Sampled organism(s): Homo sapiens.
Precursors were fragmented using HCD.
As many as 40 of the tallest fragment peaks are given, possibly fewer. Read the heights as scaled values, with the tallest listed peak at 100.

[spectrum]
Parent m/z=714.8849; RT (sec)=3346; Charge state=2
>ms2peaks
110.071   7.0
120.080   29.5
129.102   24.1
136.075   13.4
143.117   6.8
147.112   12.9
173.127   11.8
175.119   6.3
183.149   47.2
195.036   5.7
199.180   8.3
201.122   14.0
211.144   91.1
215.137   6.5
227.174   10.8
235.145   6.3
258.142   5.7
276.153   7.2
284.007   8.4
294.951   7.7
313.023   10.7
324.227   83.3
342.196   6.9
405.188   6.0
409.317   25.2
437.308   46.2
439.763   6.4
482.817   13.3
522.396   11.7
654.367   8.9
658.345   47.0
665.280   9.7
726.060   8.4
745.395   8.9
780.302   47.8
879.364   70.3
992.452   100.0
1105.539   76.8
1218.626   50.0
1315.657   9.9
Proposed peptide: LPLLLVDEMEEK - firm, 99%
Modified residues: none | Chemical formula: C64H109N13O21S | Theoretical neutral mass: 1427.7582 Da | Error: -2.0 ppm | Matched intensity: 80% | Neutral mass: 1427.755 Da | Order not shown by the fragments: E8-M9
Explained peaks:
147.112 y1
276.153 y2
405.188 y3
665.280 y5
780.302 y6
879.364 y7
992.452 y8
1105.539 y9
1218.626 y10
1315.657 y11
658.345 y11 2+
211.144 b2
324.227 b3
437.308 b4
129.102 y1-H2O
258.142 y2-H2O
183.149 a2
409.317 a4
199.180 LL-CO internal
227.174 LL internal